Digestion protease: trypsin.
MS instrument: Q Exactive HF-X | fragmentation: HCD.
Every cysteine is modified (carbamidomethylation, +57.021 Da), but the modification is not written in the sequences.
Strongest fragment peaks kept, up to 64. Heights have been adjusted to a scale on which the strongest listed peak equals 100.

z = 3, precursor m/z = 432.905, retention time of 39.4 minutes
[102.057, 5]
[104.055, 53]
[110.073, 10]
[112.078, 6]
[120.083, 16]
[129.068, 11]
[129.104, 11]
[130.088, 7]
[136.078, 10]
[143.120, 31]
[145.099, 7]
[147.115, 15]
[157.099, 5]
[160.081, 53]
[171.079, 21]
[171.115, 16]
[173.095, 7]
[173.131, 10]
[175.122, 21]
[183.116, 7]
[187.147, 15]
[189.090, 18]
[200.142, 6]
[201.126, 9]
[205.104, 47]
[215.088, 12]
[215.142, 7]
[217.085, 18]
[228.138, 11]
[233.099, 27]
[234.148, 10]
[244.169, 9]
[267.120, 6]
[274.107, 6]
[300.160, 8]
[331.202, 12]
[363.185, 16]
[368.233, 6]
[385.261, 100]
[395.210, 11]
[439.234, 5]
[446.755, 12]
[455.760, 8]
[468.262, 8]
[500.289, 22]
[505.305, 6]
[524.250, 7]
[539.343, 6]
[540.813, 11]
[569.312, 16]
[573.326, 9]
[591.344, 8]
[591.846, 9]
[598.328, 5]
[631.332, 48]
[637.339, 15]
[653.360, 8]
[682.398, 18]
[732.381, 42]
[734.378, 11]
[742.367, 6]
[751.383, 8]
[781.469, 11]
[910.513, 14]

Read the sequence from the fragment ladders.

The neutral mass calculated from the precursor m/z 432.905 and charge 3+ is 1295.693 Da.

Start at 19.018 (water plus a proton) and follow the y series from the C-terminus:
y1 147.115: +128.097 = K
y2 244.169: +97.054 = P
y3 331.202: +87.033 = S
y4 468.262: +137.060 = H
y5 569.312: +101.050 = T
y6 682.398: +113.086 = L/I
y7 781.469: +99.071 = V
y8 910.513: +129.044 = E
Intact peptide (MH+) less the final y ion: 386.19 = an unassigned stretch

b ladder as read from the N-terminus, with a proton (1.007) as the base:
b2 217.085: +216.078 = a gap (could be D + T, or E + S, in either order)
b3 274.107: +57.022 = G

The complement of y 910.513 lies 113.09 from b 274.107: L/I

From these steps alone: [216.078]GLEVLTHSPK. Mass does not tell L from I, so L stands for either.

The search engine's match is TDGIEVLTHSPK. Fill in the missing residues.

TD accounts for the 216.078 gap (calc. 216.075).
Its calculated mass is 1295.672 Da, and the precursor gives 1295.693.

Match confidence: 0.99
Matched peaks:
  147.115 y(1)
  244.169 y(2)
  331.202 y(3)
  468.262 y(4)
  569.312 y(5)
  682.398 y(6)
  781.469 y(7)
  910.513 y(8)
  455.760 y(8)++
  540.813 y(10)++
  598.328 y(11)++
  217.085 b(2)
  274.107 b(3)
  129.104 y(1)-H2O
  130.088 y(1)-NH3
  157.099 y(3)-H2O++
  446.755 y(8)-H2O++
  189.090 a(2)
  300.160 internal GIE
  439.234 internal LTHS
  102.057 immonium E
  110.073 immonium H